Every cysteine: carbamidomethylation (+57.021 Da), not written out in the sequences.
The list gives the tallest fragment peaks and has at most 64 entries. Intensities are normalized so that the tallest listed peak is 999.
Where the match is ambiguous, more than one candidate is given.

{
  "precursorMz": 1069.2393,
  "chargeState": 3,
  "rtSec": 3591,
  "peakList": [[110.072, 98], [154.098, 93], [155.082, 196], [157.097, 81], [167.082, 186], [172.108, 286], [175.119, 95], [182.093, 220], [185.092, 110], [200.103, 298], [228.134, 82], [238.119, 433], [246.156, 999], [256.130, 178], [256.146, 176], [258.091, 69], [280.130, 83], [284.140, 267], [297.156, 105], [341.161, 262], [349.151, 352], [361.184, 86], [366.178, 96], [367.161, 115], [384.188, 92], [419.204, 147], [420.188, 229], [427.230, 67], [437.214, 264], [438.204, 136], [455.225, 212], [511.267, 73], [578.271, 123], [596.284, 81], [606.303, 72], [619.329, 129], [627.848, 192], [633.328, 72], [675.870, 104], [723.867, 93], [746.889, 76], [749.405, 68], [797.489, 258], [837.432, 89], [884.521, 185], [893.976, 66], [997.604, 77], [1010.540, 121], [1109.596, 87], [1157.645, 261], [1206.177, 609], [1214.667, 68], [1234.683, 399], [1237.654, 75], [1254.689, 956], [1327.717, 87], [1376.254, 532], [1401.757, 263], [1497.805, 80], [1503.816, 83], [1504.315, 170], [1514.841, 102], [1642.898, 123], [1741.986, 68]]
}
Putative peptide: QAPSAPWGPPAGPLHVQLFPCLSPLLLDAR (99%)
Modified residues: only the fixed ones; Share of listed intensity explained: 85%; Bond coverage: 18 of 29; Observed mass: 3204.696 Da; Residues the ladder does not order: Q1-A2, P9-V16, P24-L27
Assigned peaks: 110.072 immonium H, 155.082 internal-GP, 157.097 internal-PS-CO, 167.082 internal-PS-H2O, 172.108 a2+, 175.119 y1+, 182.093 b2-H2O+, 185.092 internal-PS, 200.103 b2+, 228.134 internal-VQ, 238.119 internal-APS-H2O, 246.156 y2+, 256.130 internal-APS, 256.146 internal-PW-CO, 258.091 internal-PC, 280.130 b3-NH3+, 284.140 internal-PW, 297.156 b3+, 341.161 internal-PWG, 361.184 y3+, 366.178 b4-H2O+, 367.161 b4-NH3+, 384.188 b4+, 427.230 a5+, 437.214 b5-H2O+, 455.225 b5+, 596.284 internal-PSAPWG, 606.303 internal-PWGPPA, 619.329 y11-NH3++, 627.848 y11++, 723.867 b15-H2O++, 749.405 y13-NH3++, 797.489 y7+, 837.432 b17-H2O++, 884.521 y8+, 893.976 b18-H2O++, 997.604 y9+, 1157.645 y10+, 1206.177 y22++, 1234.683 y23++, 1237.654 y11-NH3+, 1254.689 y11+, 1327.717 y24++, 1376.254 y25++, 1401.757 y12+, 1497.805 y13-NH3+, 1503.816 y28++, 1504.315 y28++ isotope, 1514.841 y13+, 1642.898 y14+

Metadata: Sample details: run type: standard. Fragmentation by HCD. These are synthetic peptides, not a digest.